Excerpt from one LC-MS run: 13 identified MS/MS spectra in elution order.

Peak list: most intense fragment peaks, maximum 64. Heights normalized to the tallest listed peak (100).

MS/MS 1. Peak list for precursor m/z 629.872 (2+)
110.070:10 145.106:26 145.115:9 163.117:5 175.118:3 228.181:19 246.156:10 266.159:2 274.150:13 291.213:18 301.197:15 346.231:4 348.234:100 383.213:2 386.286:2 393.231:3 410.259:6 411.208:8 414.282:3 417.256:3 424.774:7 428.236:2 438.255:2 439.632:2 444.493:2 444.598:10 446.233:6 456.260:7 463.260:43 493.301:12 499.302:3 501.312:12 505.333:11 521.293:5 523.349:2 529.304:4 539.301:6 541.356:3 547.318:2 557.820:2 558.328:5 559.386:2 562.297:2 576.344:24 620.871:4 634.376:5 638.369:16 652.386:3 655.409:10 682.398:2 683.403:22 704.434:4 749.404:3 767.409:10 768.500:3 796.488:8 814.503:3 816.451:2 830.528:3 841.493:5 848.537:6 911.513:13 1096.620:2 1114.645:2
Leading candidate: (itraq4)-EHK(itraq4)LDGK(itraq4), probable
Modifications: an iTRAQ 4-plex tag on the N-terminus, an iTRAQ 4-plex tag on K3 and an iTRAQ 4-plex tag on K7 | Molecular formula: C47[13C]9H95N14[15N]3O15 | Monoisotopic mass: 1257.7407 Da | Matched intensity: 65% | Cleavages seen: 6 of 6 | From protein: Heterogeneous nuclear ribonucleoprotein D-like (HNRNPDL, O14979) | Protein positions: 210-216 | Precursor neutral mass: 1257.729 Da
Ion assignments: y(1) = 291.213, y(2) = 348.234, y(3) = 463.260, y(4) = 576.344, y(5) = 848.537, y(5)^2 = 424.774, y(6)^2 = 493.301, b(1) = 274.150, b(2) = 411.208, b(3) = 683.403, b(4) = 796.488, b(5) = 911.513, b(5)^2 = 456.260, y(3)-17 = 446.233, y(4)-18 = 558.328, y(5)-18 = 830.528, a(1) = 246.156, a(2) = 383.213, a(3) = 655.409, prec-18^2 = 620.871, internal K(itraq4)L = 386.286, internal HK(itraq4) = 410.259, internal K(itraq4)LD = 501.312, internal HK(itraq4)LD = 638.369, immonium H = 110.070

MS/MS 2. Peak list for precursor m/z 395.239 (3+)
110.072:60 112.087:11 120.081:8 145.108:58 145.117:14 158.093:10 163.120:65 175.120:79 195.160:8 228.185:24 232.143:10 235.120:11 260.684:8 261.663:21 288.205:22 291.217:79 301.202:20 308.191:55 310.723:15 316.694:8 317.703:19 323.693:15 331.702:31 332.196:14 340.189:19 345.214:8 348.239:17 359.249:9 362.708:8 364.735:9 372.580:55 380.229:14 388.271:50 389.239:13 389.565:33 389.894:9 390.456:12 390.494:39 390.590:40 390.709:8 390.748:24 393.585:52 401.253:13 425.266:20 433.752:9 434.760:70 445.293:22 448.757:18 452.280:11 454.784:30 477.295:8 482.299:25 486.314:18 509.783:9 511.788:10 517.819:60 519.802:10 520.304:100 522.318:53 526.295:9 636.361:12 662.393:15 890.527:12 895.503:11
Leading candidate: (itraq4)-MK(itraq4)NPHLR, secure
Modifications: an iTRAQ 4-plex tag on the N-terminus and an iTRAQ 4-plex tag on K2 | Molecular formula: C46[13C]6H90N16[15N]2O11S | Monoisotopic mass: 1182.6899 Da | Matched intensity: 27% | Cleavages seen: 6 of 6 | From protein: Ubiquitin conjugation factor E4 A (UBE4A, Q14139) | Protein positions: 671-677 | Precursor neutral mass: 1182.695 Da
Ion assignments: y(1) = 175.120, y(2) = 288.205, y(3) = 425.266, y(4) = 522.318, y(4)^2 = 261.663, y(5) = 636.361, y(6)^2 = 454.784, b(3) = 662.393, b(3)^2 = 331.702, b(4)^2 = 380.229, b(5)^2 = 448.757, y(1)-17 = 158.093, prec-18^3 = 389.239, prec-17^3 = 389.565, immonium H = 110.072, immonium R-17 = 112.087

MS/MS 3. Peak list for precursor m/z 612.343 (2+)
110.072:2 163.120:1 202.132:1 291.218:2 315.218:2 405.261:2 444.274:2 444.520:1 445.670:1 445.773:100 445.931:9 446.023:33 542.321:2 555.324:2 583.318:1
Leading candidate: (itraq4)-GLMHVHNK(itraq4), probable
Modifications: an iTRAQ 4-plex tag on the N-terminus and an iTRAQ 4-plex tag on K8 | Molecular formula: C48[13C]6H90N16[15N]2O12S | Monoisotopic mass: 1222.6848 Da | Matched intensity: 8% | Cleavages seen: 6 of 7 | From protein: Glucosamine-6-phosphate deaminase 2 (GNPDA2, Q8TDQ7) | Protein positions: 257-264 | Precursor neutral mass: 1222.671 Da
Ion assignments: y(1) = 291.218, y(2) = 405.261, y(3) = 542.321, b(1) = 202.132, b(2) = 315.218, b(4) = 583.318, a(4) = 555.324, immonium H = 110.072

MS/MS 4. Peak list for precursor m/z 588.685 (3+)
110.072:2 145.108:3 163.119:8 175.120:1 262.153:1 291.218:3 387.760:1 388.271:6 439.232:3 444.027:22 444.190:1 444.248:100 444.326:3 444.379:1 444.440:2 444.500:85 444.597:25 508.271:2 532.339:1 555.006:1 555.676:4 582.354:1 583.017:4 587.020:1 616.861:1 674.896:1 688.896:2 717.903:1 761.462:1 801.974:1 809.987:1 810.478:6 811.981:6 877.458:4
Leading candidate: (itraq4)-K(itraq4)DTEDINK(itraq4)PK(itraq4), probable
Modifications: an iTRAQ 4-plex tag on the N-terminus, an iTRAQ 4-plex tag on K1, an iTRAQ 4-plex tag on K8 and an iTRAQ 4-plex tag on K10 | Molecular formula: C66[13C]12H134N18[15N]4O23 | Monoisotopic mass: 1763.0276 Da | Matched intensity: 9% | Cleavages seen: 5 of 9 | From protein: Nucleolar complex protein 3 homolog (NOC3L, Q8WTT2) | Protein positions: 436-445 | Precursor neutral mass: 1763.033 Da
Ion assignments: y(1) = 291.218, y(2) = 388.271, y(4)^2 = 387.760, y(8)^2 = 616.861, b(2) = 532.339, b(5) = 877.458, b(5)^2 = 439.232, b(8)^2 = 688.896, prec-17^3 = 583.017

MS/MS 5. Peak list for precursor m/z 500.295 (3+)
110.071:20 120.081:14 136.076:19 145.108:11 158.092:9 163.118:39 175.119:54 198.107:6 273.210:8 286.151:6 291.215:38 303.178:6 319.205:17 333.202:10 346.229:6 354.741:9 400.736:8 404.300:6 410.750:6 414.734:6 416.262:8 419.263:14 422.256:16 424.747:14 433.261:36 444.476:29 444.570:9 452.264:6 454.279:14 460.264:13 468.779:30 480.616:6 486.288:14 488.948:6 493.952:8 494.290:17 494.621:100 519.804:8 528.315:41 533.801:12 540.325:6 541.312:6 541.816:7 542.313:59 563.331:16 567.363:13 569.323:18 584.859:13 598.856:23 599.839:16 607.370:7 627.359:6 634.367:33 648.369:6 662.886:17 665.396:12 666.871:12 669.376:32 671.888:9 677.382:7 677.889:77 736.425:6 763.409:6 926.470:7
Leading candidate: (itraq4)-RK(itraq4)YEAFLQR, secure
Modifications: an iTRAQ 4-plex tag on the N-terminus and an iTRAQ 4-plex tag on K2 | Molecular formula: C63[13C]6H111N19[15N]2O16 | Monoisotopic mass: 1497.8660 Da | Matched intensity: 47% | Cleavages seen: 8 of 8 | From protein: Unconventional myosin-Ic (MYO1C, O00159) | Protein positions: 666-674 | Precursor neutral mass: 1497.863 Da
Ion assignments: y(1) = 175.119, y(2) = 303.178, y(3) = 416.262, y(4) = 563.331, y(5) = 634.367, y(6) = 763.409, y(7) = 926.470, y(8)^2 = 599.839, b(4)^2 = 433.261, b(5)^2 = 468.779, b(6)^2 = 542.313, b(7)^2 = 598.856, b(8)^2 = 662.886, y(1)-17 = 158.092, y(2)-17 = 286.151, b(4)-17^2 = 424.747, b(5)-17^2 = 460.264, b(6)-17^2 = 533.801, prec-18^3 = 494.290, prec-17^3 = 494.621, immonium F = 120.081, immonium Y = 136.076, intact tag = 145.108

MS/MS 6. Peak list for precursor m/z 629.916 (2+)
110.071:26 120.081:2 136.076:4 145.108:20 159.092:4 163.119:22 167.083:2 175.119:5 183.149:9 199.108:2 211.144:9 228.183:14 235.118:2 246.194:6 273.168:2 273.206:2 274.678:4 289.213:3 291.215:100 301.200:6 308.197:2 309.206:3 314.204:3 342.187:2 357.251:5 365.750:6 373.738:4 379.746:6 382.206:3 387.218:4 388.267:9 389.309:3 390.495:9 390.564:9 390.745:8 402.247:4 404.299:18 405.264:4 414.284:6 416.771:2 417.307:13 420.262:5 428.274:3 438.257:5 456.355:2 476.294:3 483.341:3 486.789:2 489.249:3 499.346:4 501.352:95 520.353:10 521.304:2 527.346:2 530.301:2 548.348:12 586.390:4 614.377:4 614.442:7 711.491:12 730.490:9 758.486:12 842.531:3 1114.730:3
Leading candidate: (itraq4)-K(itraq4)MPLPLK(itraq4), secure
Modifications: an iTRAQ 4-plex tag on the N-terminus, an iTRAQ 4-plex tag on K1 and an iTRAQ 4-plex tag on K7 | Molecular formula: C51[13C]9H107N12[15N]3O11S | Monoisotopic mass: 1257.8208 Da | Matched intensity: 61% | Cleavages seen: 6 of 6 | From protein: Phenylalanine--tRNA ligase beta subunit (FARSB, Q9NSD9) | Protein positions: 467-473 | Precursor neutral mass: 1257.817 Da
Ion assignments: y(1) = 291.215, y(2) = 404.299, y(3) = 501.352, y(4) = 614.442, y(5) = 711.491, y(6) = 842.531, b(1) = 417.307, b(2) = 548.348, b(4) = 758.486, b(4)^2 = 379.746, b(5)^2 = 428.274, y(1)-18 = 273.206, y(3)-18 = 483.341, a(1) = 389.309, a(2) = 520.353, a(4) = 730.490, internal PL-28 = 183.149, internal PL = 211.144, internal PLP = 308.197, internal MPL = 342.187, intact tag = 145.108

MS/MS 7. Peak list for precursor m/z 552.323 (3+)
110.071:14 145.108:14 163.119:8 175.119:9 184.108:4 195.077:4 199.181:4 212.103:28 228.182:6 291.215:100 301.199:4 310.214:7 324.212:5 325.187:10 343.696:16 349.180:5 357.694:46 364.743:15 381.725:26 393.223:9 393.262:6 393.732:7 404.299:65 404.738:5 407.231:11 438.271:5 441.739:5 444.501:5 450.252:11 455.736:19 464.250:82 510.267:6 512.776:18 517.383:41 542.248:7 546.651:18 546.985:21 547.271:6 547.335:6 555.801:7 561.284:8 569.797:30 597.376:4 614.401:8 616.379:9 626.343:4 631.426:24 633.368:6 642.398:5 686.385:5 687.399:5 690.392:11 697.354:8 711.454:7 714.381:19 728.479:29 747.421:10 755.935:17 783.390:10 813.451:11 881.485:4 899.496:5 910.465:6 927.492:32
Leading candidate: (itraq4)-HRFEVNPNLIK(itraq4), secure
Modifications: an iTRAQ 4-plex tag on the N-terminus and an iTRAQ 4-plex tag on K11 | Molecular formula: C70[13C]6H123N21[15N]2O18 | Monoisotopic mass: 1653.9558 Da | Matched intensity: 75% | Cleavages seen: 9 of 10 | From protein: CTP synthase 2 (CTPS2, Q9NRF8) | Protein positions: 480-490 | Precursor neutral mass: 1653.947 Da
Ion assignments: y(1) = 291.215, y(2) = 404.299, y(3) = 517.383, y(4) = 631.426, y(5) = 728.479, y(5)^2 = 364.743, y(10)^2 = 687.399, b(2) = 438.271, b(4) = 714.381, b(4)^2 = 357.694, b(5) = 813.451, b(5)^2 = 407.231, b(6) = 927.492, b(6)^2 = 464.250, b(7)^2 = 512.776, b(8)^2 = 569.797, b(9)^2 = 626.343, y(4)-17 = 614.401, y(5)-17 = 711.454, b(4)-17 = 697.354, b(4)-17^2 = 349.180, b(6)-17 = 910.465, b(6)-17^2 = 455.736, b(8)-17^2 = 561.284, a(4) = 686.385, a(6) = 899.496, prec-17^3 = 546.651, internal NP-28 = 184.108, internal NP = 212.103, internal PNL = 325.187, immonium H = 110.071, intact tag = 145.108, prec-17^3 iso1 = 546.985

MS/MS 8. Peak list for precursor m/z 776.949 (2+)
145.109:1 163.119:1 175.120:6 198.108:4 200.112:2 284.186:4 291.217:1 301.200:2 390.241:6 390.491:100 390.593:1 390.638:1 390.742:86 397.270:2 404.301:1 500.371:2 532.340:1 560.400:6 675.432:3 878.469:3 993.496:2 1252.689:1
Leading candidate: (itraq4)-RLYWDDLK(itraq4)R, probable
Modifications: an iTRAQ 4-plex tag on the N-terminus and an iTRAQ 4-plex tag on K8 | Molecular formula: C66[13C]6H113N19[15N]2O17 | Monoisotopic mass: 1551.8765 Da | Matched intensity: 10% | Cleavages seen: 4 of 8 | From protein: Transferrin receptor protein 1 (TFRC, P02786) | Protein positions: 121-129 | Precursor neutral mass: 1551.883 Da
Ion assignments: y(1) = 175.120, y(3) = 560.400, y(4) = 675.432, y(8) = 1252.689, b(5) = 878.469, b(6) = 993.496, b(2)-17 = 397.270, intact tag = 145.109

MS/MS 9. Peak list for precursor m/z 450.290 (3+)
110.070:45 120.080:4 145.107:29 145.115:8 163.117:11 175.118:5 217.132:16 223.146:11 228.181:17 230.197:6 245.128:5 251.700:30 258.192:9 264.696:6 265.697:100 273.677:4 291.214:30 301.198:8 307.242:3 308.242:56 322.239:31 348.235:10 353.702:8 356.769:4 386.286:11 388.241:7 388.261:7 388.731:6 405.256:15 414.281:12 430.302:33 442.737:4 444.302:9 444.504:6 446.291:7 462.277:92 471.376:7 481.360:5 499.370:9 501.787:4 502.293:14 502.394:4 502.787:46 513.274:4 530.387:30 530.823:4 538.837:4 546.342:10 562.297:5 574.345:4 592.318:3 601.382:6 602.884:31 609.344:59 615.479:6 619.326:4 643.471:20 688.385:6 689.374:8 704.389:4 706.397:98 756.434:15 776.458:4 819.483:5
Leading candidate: (itraq4)-LK(itraq4)IPFGNK(itraq4), probable
Modifications: an iTRAQ 4-plex tag on the N-terminus, an iTRAQ 4-plex tag on K2 and an iTRAQ 4-plex tag on K8 | Molecular formula: C56[13C]9H109N14[15N]3O13 | Monoisotopic mass: 1347.8604 Da | Matched intensity: 54% | Cleavages seen: 7 of 7 | From protein: Testis-expressed protein 30 (TEX30, Q5JUR7) | Protein positions: 8-15 | Precursor neutral mass: 1347.848 Da
Ion assignments: y(1) = 291.214, y(2) = 405.256, y(3) = 462.277, y(4) = 609.344, y(5) = 706.397, y(5)^2 = 353.702, y(6) = 819.483, y(7)^2 = 546.342, b(1) = 258.192, b(2) = 530.387, b(2)^2 = 265.697, b(3) = 643.471, b(3)^2 = 322.239, b(5)^2 = 444.302, y(4)-17 = 592.318, y(5)-17 = 689.374, a(1) = 230.197, a(2) = 502.394, a(3) = 615.479, internal PF-28 = 217.132, internal PF = 245.128, internal K(itraq4)I = 386.286, immonium F = 120.080

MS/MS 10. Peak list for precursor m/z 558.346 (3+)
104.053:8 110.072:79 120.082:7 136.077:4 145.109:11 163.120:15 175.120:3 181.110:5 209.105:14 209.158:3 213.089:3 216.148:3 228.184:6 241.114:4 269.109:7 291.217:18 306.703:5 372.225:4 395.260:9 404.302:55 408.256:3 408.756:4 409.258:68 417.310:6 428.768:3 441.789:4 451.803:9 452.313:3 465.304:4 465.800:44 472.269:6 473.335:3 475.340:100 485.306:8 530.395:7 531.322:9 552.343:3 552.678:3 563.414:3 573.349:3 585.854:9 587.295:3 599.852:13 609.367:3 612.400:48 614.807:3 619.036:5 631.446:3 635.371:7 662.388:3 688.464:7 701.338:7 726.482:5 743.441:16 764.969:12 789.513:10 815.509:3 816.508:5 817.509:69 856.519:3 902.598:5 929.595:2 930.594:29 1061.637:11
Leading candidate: (itraq4)-K(itraq4)ITGEIMHALK(itraq4), secure
Modifications: an iTRAQ 4-plex tag on the N-terminus, an iTRAQ 4-plex tag on K1 and an iTRAQ 4-plex tag on K11 | Molecular formula: C67[13C]9H133N18[15N]3O18S | Monoisotopic mass: 1672.0071 Da | Matched intensity: 81% | Cleavages seen: 10 of 10 | From protein: PDZ and LIM domain protein 7 (PDLIM7, Q9NR12) | Protein positions: 347-357 | Precursor neutral mass: 1672.016 Da
Ion assignments: y(1) = 291.217, y(2) = 404.302, y(3) = 475.340, y(4) = 612.400, y(4)^2 = 306.703, y(5) = 743.441, y(5)^2 = 372.225, y(6) = 856.519, y(6)^2 = 428.768, b(1) = 417.310, b(1)^2 = 209.158, b(2) = 530.395, b(3) = 631.446, b(4) = 688.464, b(5) = 817.509, b(5)^2 = 409.258, b(6) = 930.594, b(6)^2 = 465.800, b(7) = 1061.637, b(7)^2 = 531.322, b(8)^2 = 599.852, b(9)^2 = 635.371, a(5) = 789.513, a(6) = 902.598, prec-18^3 = 552.343, prec-17^3 = 552.678, internal HA-28 = 181.110, internal HA = 209.105, internal MH-28 = 241.114, internal MH = 269.109, immonium M = 104.053, immonium H = 110.072, intact tag = 145.109

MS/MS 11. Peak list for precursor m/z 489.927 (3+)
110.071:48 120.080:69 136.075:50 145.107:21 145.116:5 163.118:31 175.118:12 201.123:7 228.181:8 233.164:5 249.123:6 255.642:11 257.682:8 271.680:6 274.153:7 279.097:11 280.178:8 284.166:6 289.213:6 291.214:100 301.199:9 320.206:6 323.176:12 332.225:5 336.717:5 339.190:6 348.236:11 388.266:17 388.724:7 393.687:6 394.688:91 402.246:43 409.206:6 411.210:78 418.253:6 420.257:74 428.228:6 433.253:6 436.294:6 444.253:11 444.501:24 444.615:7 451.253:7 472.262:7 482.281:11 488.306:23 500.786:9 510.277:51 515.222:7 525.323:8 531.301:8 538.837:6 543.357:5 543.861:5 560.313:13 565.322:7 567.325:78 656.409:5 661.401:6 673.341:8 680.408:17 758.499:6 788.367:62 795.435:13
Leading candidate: (itraq4)-EHVYDLFEK(itraq4), secure
Modifications: an iTRAQ 4-plex tag on the N-terminus and an iTRAQ 4-plex tag on K9 | Molecular formula: C63[13C]6H102N14[15N]2O19 | Monoisotopic mass: 1466.7649 Da | Matched intensity: 70% | Cleavages seen: 8 of 8 | From protein: Spliceosome associated factor 3, U4/U6 recycling protein (SART3, Q15020) | Protein positions: 167-175 | Precursor neutral mass: 1466.759 Da
Ion assignments: y(1) = 291.214, y(2) = 420.257, y(3) = 567.325, y(3)^2 = 284.166, y(4) = 680.408, y(5) = 795.435, b(1) = 274.153, b(2) = 411.210, b(3) = 510.277, b(3)^2 = 255.642, b(4) = 673.341, b(5) = 788.367, b(5)^2 = 394.688, y(2)-18 = 402.246, a(3) = 482.281, internal YD = 279.097, internal HVYD = 515.222, immonium H = 110.071, immonium F = 120.080, immonium Y = 136.075, intact tag = 145.107

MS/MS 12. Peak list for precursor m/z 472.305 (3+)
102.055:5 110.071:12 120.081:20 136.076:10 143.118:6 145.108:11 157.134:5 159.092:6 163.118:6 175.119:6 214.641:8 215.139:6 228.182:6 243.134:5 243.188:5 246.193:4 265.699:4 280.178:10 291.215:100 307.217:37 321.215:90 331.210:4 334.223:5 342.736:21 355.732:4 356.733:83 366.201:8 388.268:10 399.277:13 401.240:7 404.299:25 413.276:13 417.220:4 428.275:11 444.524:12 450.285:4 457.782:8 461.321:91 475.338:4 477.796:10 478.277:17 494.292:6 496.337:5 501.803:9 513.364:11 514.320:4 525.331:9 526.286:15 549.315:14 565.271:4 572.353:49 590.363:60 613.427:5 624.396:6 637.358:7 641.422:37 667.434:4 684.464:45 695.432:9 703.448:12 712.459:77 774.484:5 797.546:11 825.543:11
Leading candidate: (itraq4)-RVLQALEGLK(itraq4), secure
Modifications: an iTRAQ 4-plex tag on the N-terminus and an iTRAQ 4-plex tag on K10 | Molecular formula: C58[13C]6H115N17[15N]2O16 | Monoisotopic mass: 1413.8911 Da | Matched intensity: 69% | Cleavages seen: 7 of 9 | From protein: Small ribosomal subunit protein eS19 (RPS19, P39019) | Protein positions: 102-111 | Precursor neutral mass: 1413.893 Da
Ion assignments: y(1) = 291.215, y(2) = 404.299, y(3) = 461.321, y(4) = 590.363, y(5) = 703.448, y(6) = 774.484, b(3) = 513.364, b(4) = 641.422, b(4)^2 = 321.215, b(5) = 712.459, b(5)^2 = 356.733, b(6) = 825.543, b(6)^2 = 413.276, b(7)^2 = 477.796, y(4)-18 = 572.353, b(3)-17 = 496.337, b(4)-17 = 624.396, b(5)-17 = 695.432, a(4) = 613.427, a(5) = 684.464, a(6) = 797.546, internal LE-28 = 215.139, internal LE = 243.134, immonium E = 102.055, intact tag = 145.108

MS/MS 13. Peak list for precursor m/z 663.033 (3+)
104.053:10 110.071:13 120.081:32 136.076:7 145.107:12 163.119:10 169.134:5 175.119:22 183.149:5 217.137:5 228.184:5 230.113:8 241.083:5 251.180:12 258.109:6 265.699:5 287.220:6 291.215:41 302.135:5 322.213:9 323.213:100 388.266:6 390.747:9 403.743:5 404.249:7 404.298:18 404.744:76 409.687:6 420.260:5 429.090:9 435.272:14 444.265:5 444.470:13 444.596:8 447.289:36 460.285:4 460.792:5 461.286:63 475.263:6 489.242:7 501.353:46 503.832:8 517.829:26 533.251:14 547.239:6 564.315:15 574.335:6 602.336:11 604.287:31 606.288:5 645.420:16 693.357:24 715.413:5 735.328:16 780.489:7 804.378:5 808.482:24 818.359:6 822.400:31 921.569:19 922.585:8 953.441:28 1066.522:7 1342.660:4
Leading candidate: (itraq4)-IK(itraq4)DYLLMEEEFIR, secure
Modifications: an iTRAQ 4-plex tag on the N-terminus and an iTRAQ 4-plex tag on K2 | Molecular formula: C86[13C]6H147N19[15N]2O25S | Monoisotopic mass: 1986.0740 Da | Matched intensity: 53% | Cleavages seen: 10 of 12 | From protein: 26S proteasome regulatory subunit 4 (PSMC1, P62191) | Protein positions: 68-80 | Precursor neutral mass: 1986.077 Da
Ion assignments: y(1) = 175.119, y(3) = 435.272, y(4) = 564.315, y(5) = 693.357, y(6) = 822.400, y(7) = 953.441, y(8) = 1066.522, b(2)^2 = 265.699, b(3) = 645.420, b(3)^2 = 323.213, b(4) = 808.482, b(4)^2 = 404.744, b(5) = 921.569, b(5)^2 = 461.286, b(6)^2 = 517.829, a(4) = 780.489, immonium M = 104.053, immonium F = 120.081, immonium Y = 136.076

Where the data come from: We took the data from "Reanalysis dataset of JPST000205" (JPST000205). Origin (species): Homo sapiens. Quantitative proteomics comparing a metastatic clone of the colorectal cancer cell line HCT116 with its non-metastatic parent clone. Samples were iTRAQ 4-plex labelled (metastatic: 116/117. Sample details: strain: HCT116; material: cells; health: colorectal cancer; itraq mix: metastatic clone (116, 117) vs non-metastatic parent clone (114, 115). For digestion, trypsin was used. Run on LTQ Orbitrap Velos.